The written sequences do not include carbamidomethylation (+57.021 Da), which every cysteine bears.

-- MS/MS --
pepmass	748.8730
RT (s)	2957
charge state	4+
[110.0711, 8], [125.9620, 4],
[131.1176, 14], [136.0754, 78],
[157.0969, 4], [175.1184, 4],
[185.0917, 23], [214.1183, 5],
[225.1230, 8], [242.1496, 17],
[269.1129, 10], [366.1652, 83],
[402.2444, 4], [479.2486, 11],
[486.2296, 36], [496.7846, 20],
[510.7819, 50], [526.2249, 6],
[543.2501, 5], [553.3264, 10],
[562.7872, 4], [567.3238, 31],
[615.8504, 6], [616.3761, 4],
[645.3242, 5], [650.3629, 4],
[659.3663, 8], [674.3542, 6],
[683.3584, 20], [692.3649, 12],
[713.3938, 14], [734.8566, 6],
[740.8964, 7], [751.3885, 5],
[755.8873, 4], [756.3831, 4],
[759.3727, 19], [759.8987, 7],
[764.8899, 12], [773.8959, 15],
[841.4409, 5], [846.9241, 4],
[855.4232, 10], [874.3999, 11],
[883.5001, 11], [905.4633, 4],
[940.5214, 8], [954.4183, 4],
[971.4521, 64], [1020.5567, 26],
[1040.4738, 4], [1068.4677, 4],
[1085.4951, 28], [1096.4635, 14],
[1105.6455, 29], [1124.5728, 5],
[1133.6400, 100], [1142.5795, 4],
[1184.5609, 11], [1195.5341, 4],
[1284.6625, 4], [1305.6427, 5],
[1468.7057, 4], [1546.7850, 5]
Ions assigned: 175.1184 y1 | 402.2444 y3 | 645.3242 y5 | 759.3727 y6 | 874.3999 y7 | 971.4521 y8 | 486.2296 y8++ | 1085.4951 y9 | 543.2501 y9++ | 1184.5609 y10 | 242.1496 b2 | 940.5214 b9 | 692.3649 b14++ | 1546.7850 b15 | 773.8959 b15++ | 855.4232 b16++ | 954.4183 y8-NH3 | 1068.4677 y9-NH3 | 225.1230 b2-NH3 | 510.7819 b10-NH3++ | 683.3584 b14-H2O++ | 764.8899 b15-H2O++ | 157.0969 int(PS-CO) | 185.0917 int(PS) | 214.1183 int(VN) | 366.1652 int(TTY) | 136.0754 immonium Y
Peptide call: LQSGDALRVPSGTTYYVVNPDNNENLR
Reliability: confident
Formula: C128H202N38O45
Calculated mass: 2991.4686 Da
Matched intensity: 57%
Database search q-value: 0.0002

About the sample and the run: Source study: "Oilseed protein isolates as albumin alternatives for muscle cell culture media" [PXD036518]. Conditions of this sample: organism: Glycine max; material: soybean protein isolate; extract: alkaline extraction, acid precipitation, soluble at pH 7.2, ultrafiltration 3 kDa. Digestion protease: trypsin. Spectra were acquired by HCD fragmentation; the instrument was Orbitrap Exploris 480.